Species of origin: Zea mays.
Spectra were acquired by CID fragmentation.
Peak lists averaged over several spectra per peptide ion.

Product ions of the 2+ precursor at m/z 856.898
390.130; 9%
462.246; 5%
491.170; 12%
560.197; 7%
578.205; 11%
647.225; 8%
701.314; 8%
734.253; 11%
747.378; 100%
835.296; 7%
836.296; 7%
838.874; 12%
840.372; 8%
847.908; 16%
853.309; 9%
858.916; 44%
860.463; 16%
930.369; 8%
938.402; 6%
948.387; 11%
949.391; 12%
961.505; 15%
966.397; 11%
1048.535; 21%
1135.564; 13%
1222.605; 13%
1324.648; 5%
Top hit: MEETSSSTLPSTSDIK, very high
PTMs: none; Calculated mass: 1711.7822 Da
Peak assignments: b3 = 390.130 | y4 = 462.246 | b4 = 491.170 | b5-H2O = 560.197 | b5 = 578.205 | b6-H2O = 647.225 | b7-H2O = 734.253 | y7 = 747.378 | b8-H2O = 835.296 | b8 = 853.309 | y8 = 860.463 | a9 = 938.402 | b9-H2O = 948.387 | b9-H2O isotope = 949.391 | y9 = 961.505 | b9 = 966.397 | y10 = 1048.535 | y11 = 1135.564 | y12 = 1222.605